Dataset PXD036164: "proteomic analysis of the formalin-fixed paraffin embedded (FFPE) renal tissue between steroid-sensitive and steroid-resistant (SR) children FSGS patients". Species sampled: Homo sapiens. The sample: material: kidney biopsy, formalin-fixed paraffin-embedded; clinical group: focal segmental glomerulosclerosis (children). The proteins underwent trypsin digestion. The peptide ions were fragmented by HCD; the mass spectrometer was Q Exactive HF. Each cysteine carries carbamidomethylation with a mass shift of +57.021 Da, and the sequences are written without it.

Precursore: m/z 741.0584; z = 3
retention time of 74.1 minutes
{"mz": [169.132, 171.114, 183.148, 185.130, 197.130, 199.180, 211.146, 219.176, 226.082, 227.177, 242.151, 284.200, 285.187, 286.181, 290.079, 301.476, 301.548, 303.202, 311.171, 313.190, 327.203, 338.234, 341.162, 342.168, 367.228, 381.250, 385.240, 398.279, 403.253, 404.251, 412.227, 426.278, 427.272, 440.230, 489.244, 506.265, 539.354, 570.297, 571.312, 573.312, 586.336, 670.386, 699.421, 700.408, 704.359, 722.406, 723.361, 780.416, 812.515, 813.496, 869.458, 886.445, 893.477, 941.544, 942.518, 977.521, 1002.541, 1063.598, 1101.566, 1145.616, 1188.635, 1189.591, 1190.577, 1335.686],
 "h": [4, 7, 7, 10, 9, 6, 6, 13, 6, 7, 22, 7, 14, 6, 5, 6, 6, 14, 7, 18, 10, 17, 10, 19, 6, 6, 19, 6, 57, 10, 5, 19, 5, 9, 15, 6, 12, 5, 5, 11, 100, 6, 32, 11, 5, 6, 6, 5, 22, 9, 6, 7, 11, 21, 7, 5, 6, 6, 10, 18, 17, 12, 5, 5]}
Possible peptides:
1. AAVALLMDTFSCELLPWGVK (confidence 99%)
PTMs: only the fixed ones
Formula: C102H161N23O28S2
Calculated mass: 2220.1323 Da
Error: +9.5 ppm
Share of listed intensity explained: 42%
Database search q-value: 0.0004
Neutral mass: 2220.153 Da
Ion assignments: [(586.336, "y5+"), (699.421, "y6+"), (242.151, "b3+"), (812.515, "y7+"), (941.544, "y8+"), (426.278, "b5+"), (313.190, "b4+"), (303.202, "y3+"), (539.354, "b6+"), (1101.566, "y9+"), (341.162, "int. PWG"), (440.230, "int. PWGV"), (284.200, "int. VAL"), (670.386, "b7+"), (286.181, "y3-NH3+"), (398.279, "a5+"), (1335.686, "y11+")]